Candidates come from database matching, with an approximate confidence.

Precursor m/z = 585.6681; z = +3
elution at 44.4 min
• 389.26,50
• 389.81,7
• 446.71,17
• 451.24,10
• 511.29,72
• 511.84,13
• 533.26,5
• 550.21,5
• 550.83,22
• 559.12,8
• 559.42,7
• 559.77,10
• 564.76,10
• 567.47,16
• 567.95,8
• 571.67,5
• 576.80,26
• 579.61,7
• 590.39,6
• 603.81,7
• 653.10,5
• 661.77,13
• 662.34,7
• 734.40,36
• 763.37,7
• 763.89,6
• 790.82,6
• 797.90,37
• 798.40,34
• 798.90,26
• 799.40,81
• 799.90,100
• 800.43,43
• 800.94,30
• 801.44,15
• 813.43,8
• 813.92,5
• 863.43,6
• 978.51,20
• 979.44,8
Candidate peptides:
#1 (tmtpro)-SVQDEDAVRK(tmtpro) - 0.90
Modified residues: a TMTpro tag on the N-terminus and a TMTpro tag on K10 | Elemental formula: C62[13C]14H129N17[15N]4O25 | Intensity explained: 30% | Residues the ladder does not order: S1-D4, A7-R9
What each peak is:
• 389.26,50 <y4++>
• 389.81,7 <unknown>
• 446.71,17 <y5++>
• 451.24,10 <y1>
• 511.29,72 <y6++>
• 511.84,13 <unknown>
• 533.26,5 <unknown>
• 550.21,5 <unknown>
• 550.83,22 <unknown>
• 559.12,8 <unknown>
• 559.42,7 <unknown>
• 559.77,10 <y7-H2O++>
• 564.76,10 <unknown>
• 567.47,16 <unknown>
• 567.95,8 <unknown>
• 571.67,5 <unknown>
• 576.80,26 <unknown>
• 579.61,7 <unknown>
• 590.39,6 <y2-NH3>
• 603.81,7 <unknown>
• 653.10,5 <b9++>
• 661.77,13 <unknown>
• 662.34,7 <unknown>
• 734.40,36 <b4>
• 763.37,7 <unknown>
• 763.89,6 <unknown>
• 790.82,6 <unknown>
• 797.90,37 <unknown>
• 798.40,34 <unknown>
• 798.90,26 <unknown>
• 799.40,81 <unknown>
• 799.90,100 <unknown>
• 800.43,43 <unknown>
• 800.94,30 <unknown>
• 801.44,15 <unknown>
• 813.43,8 <unknown>
• 813.92,5 <unknown>
• 863.43,6 <b5>
• 978.51,20 <b6>
• 979.44,8 <b6 isotope>

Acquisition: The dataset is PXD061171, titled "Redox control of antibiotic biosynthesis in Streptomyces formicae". The sample was obtained from Streptomyces formicae. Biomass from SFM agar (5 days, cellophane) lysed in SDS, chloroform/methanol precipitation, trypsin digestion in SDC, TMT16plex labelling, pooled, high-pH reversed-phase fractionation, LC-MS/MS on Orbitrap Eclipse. The proteins had been digested by trypsin. Acquired on Orbitrap Eclipse with CID. Fragment m/z values are accurate only to about 0.5.